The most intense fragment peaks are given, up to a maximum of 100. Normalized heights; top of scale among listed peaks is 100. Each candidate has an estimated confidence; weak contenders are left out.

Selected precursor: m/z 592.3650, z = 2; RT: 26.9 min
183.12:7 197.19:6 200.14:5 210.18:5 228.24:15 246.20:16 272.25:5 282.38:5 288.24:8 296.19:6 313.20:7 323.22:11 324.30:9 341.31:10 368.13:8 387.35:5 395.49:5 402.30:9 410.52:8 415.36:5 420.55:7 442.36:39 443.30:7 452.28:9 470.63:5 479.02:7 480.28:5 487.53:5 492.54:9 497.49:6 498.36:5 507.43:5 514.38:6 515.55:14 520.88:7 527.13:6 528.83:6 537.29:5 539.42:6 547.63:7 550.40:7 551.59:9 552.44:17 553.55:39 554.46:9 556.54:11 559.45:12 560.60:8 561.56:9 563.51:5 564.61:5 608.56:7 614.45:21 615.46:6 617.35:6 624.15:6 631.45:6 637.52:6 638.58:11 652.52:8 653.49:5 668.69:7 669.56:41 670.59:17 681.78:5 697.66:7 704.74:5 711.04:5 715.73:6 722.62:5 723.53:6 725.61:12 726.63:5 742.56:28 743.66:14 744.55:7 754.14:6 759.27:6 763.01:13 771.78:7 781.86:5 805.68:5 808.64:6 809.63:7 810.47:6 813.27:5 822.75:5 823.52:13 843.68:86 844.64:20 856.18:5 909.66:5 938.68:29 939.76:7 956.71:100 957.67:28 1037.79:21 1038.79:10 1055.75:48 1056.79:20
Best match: KVIC[+71.0371]VQPVVK
Conf.: 0.90
Modified residues: propionamide on C4 | Molecular formula: C54H98N14O13S | Calculated monoisotopic mass: 1182.7159 Da | Explained intensity: 56% | Bonds covered: 8 of 9 | Organism: Ovis aries
Ions assigned: b2 = 228.24, y2 = 246.20, b3 = 341.31, y4 = 442.36, y4 isotope = 443.30, a4 = 487.53, b4-H2O = 497.49, b4 = 515.55, y5-H2O = 552.44, b5 = 614.45, b5 isotope = 615.46, y6-NH3 = 652.52, y6 = 669.56, y6 isotope = 670.59, b6-NH3 = 725.61, b6-NH3 isotope = 726.63, b6 = 742.56, b6 isotope = 743.66, y7 = 843.68, y7 isotope = 844.64, b8 = 938.68, b8 isotope = 939.76, y8 = 956.71, y8 isotope = 957.67, b9 = 1037.79, b9 isotope = 1038.79, y9 = 1055.75, y9 isotope = 1056.79

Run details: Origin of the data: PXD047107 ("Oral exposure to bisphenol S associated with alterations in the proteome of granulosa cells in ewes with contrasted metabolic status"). Origin (species): Ovis aries. Conditions of this sample: strain: Ile-de-France; material: granulosa cells from preovulatory follicles; fraction: gel band 1. Enzyme used for proteolysis: trypsin. Spectra were acquired on LTQ Orbitrap Velos. Fragment tolerance: 0.5 m/z.